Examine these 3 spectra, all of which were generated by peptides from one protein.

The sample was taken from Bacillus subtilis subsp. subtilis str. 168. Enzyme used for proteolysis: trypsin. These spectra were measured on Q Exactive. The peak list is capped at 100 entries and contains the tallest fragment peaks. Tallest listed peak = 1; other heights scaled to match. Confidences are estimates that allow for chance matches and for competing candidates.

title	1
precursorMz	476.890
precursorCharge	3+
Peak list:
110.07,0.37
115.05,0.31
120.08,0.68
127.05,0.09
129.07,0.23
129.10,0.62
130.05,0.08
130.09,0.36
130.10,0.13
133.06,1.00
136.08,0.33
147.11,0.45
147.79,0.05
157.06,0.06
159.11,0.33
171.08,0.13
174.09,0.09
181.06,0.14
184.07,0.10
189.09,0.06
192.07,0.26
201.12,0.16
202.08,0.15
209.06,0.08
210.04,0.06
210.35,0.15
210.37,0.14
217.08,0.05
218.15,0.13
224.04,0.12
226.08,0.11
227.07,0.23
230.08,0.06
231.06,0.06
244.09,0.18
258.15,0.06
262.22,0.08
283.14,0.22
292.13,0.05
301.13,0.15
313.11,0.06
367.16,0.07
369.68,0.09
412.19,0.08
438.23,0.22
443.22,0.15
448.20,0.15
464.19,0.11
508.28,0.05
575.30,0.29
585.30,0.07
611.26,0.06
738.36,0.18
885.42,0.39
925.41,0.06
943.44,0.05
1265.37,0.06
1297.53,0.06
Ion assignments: 120.08 imm. F | 129.10 y1-H2O+ | 147.11 y1+ | 885.42 y6+ | 110.07 imm. H | 130.09 y1-NH3+ | 136.08 imm. Y | 575.30 y4+ | 227.07 b2-NH3+ | 438.23 y3+ | 244.09 b2+ | 738.36 y5+ | 443.22 y6++ | 448.20 int FYH | 226.08 b2-H2O+ | 369.68 y5++ | 258.15 y2-NH3+ | 611.26 int FYHY
Rank 1: DQNSVFYHYQK
Certainty: confident

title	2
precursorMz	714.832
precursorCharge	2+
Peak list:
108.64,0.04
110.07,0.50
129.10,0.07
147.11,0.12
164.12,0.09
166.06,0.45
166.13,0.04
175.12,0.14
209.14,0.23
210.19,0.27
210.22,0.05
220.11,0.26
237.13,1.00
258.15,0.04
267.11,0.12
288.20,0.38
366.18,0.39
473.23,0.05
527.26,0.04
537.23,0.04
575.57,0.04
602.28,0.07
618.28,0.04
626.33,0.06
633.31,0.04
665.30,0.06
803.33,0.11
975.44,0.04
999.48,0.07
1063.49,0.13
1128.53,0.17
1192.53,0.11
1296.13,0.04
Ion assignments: 237.13 b2+ | 110.07 imm. H | 366.18 b3+ | 209.14 a2+ | 1128.53 y9-CH4SO+ | 1063.49 y8+ | 147.11 y1+ | 267.11 int HE | 803.33 y6+ | 1192.53 y9+ | 129.10 y1-H2O+ | 602.28 y5-CH4SO+ | 665.30 y10++ | 626.33 b5+ | 258.15 y2-H2O+ | 537.23 y4+ | 527.26 int HEFL
Rank 1: VHEFLHEM(+15.99)NEK
Certainty: confident

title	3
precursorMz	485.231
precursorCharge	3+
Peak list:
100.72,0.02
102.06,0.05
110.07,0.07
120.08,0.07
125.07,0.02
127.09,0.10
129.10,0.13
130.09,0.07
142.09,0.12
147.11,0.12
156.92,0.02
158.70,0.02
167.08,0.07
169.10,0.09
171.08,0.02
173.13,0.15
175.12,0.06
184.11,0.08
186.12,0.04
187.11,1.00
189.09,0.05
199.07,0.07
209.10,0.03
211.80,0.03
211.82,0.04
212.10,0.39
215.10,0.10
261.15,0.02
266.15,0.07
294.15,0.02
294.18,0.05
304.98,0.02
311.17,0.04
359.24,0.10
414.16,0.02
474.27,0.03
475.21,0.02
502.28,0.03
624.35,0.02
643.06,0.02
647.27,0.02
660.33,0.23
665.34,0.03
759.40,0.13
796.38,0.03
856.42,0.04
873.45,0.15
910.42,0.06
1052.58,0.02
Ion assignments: 187.11 a2+ | 129.10 y1-H2O+ | 147.11 y1+ | 215.10 b2+ | 110.07 imm. H | 120.08 imm. F | 130.09 y1-NH3+ | 910.42 y7+ | 102.06 imm. E | 294.18 y2+ | 665.34 y5+ | 502.28 y4+ | 796.38 y6+
Rank 1: DVESLNMYHAFK
Certainty: confident

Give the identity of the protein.
Trehalose-6-phosphate hydrolase (treA, P39795).

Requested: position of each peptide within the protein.
VHEFLHEMNEK (232-242), DVESLNMYHAFK (385-396), DQNSVFYHYQK (455-465).

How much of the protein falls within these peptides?
34 of the 561 residues, or 6%.